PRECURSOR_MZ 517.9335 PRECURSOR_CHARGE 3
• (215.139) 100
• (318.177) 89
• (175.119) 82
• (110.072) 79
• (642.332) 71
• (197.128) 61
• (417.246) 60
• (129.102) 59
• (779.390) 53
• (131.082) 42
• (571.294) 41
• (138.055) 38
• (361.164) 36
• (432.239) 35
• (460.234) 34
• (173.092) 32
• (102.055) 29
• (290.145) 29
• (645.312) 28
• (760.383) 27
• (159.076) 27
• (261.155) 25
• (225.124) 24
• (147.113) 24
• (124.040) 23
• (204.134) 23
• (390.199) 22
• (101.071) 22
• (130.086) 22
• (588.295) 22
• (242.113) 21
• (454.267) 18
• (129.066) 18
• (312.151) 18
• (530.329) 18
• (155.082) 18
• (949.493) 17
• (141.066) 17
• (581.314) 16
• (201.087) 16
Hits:
  ELSATTGLHASTAHR (90%)
Modified residues: none | Molecular formula: C64H106N22O23 | Precursor mass error: -0.9 ppm | Intensity explained: 36% | Cleavages seen: 5 of 14 | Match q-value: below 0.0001 | Measured neutral mass: 1550.779 Da
Peaks accounted for: 215.139 is a(2); 175.119 is y(1); 110.072 is immonium H; 642.332 is y(6); 779.390 is y(7); 571.294 is y(5); 102.055 is a(1); 225.124 is b(2)-H2O; 390.199 is y(7)++; 949.493 is y(9)
Looks chimeric with: RGM(+15.99)VQGM(+15.99)DDIVGGGK, 3+, precursor 517.91. Ions: 147.113 is y(1); 204.134 is y(2); 261.155 is y(3); 318.177 is y(4); 361.164 is b(3); 417.246 is y(5); 460.234 is b(4); 530.329 is y(6); 588.295 is b(5); 645.312 is b(6); 760.383 is y(8)

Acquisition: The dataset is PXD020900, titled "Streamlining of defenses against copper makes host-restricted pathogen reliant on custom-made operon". This sample is of Bordetella bronchiseptica origin. Experimental condition: material: cells; medium: Stainer-Scholte medium. Protein digestion was performed with trypsin. Acquisition instrument: Q Exactive.